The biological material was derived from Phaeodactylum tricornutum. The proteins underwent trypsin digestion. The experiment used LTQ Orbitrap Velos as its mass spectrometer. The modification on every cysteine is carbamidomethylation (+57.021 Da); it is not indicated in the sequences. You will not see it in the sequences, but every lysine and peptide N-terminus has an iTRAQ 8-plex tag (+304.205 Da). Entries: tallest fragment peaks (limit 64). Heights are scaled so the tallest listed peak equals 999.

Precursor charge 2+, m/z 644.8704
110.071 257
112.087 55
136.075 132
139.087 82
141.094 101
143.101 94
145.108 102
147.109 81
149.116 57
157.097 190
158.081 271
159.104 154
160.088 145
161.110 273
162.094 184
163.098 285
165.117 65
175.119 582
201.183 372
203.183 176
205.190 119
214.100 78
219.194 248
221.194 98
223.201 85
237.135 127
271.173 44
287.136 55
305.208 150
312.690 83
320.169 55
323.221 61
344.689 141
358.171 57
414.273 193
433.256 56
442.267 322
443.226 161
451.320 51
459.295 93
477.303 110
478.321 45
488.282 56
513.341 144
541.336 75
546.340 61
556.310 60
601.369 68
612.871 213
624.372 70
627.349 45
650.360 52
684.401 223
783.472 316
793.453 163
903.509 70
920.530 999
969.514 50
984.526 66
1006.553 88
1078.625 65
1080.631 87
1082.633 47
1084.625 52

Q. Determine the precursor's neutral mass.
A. The expression (m/z − 1.00728) × 2 evaluates to 1287.726 Da.

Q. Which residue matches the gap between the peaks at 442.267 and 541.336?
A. The separation is 99.069, consistent with valine (V) at residue mass 99.068.

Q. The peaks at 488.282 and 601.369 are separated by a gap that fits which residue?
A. With a residue mass of 113.084, leucine or isoleucine (L/I) matches the gap of 113.087.

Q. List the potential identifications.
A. HVM(ox)IIAQ(deam)R
Confidence: very strong, 99%
Runners-up: nothing close

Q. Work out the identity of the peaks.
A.
* 110.071 = H immonium
* 112.087 = R-NH3 immonium
* 175.119 = y(1)
* 287.136 = y(2)-NH3
* 358.171 = y(3)-NH3
* 414.273 = a(1)
* 442.267 = b(1)
* 488.282 = y(4)
* 513.341 = a(2)
* 541.336 = b(2)
* 601.369 = y(5)
* 612.871 = precursor-CH4SO 2+
* 624.372 = b(3)-CH4SO
* 684.401 = y(6)-CH4SO
* 783.472 = y(7)-CH4SO

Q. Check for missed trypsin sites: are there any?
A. None.